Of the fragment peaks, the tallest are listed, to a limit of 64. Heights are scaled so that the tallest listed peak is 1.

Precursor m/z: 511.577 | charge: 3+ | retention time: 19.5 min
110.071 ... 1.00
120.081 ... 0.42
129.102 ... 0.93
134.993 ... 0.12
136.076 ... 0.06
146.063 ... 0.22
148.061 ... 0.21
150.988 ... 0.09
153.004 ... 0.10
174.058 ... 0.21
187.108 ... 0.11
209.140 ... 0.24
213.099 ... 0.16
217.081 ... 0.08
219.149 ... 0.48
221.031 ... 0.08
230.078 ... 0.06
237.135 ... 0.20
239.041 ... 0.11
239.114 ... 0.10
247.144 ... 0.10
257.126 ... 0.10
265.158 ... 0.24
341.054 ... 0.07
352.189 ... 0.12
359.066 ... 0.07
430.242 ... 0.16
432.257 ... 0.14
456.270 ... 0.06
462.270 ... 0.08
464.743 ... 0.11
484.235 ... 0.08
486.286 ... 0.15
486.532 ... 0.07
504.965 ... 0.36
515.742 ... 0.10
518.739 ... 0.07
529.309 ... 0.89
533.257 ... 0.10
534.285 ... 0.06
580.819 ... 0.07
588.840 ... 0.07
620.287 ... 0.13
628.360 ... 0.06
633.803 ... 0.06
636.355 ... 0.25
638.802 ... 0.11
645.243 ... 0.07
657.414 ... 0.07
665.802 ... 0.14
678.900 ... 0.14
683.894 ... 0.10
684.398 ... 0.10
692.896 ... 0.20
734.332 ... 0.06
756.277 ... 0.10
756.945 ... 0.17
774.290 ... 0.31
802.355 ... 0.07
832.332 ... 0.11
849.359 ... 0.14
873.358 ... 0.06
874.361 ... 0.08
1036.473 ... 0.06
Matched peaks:
imm. H	110.071
a2	209.140
b2	237.135
y2-H2O	239.114
y2	257.126
b9-H2O 2+	515.742
y9 2+	518.739
b11 2+	638.802
y7	802.355
y9	1036.473
Best candidate: HVLM[Oxidation]PHESTVEHT
Certainty: 0.90
Also possible: none found
Mods: oxidation on M4
Molecular formula: C65H101N19O22S
Share of listed intensity explained: 19%
Bond coverage: 4 of 12
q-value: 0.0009
From protein: Cytosolic purine 5'-nucleotidase (NT5C2, P49902)
Species: Homo sapiens
Observed mass: 1531.709 Da
Order taken from the database: H1-V2, L3-M4, P5-H6, E7-E11, H12-T13

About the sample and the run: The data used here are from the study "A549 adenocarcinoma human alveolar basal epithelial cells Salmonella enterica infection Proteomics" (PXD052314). Species listed for the study: Escherichia coli and Homo sapiens. Conditions of this sample: strain: A549; material: cells. Enzyme field: none; sample not digested. Instrument used: Orbitrap Exploris 480. Fragmentation used: HCD.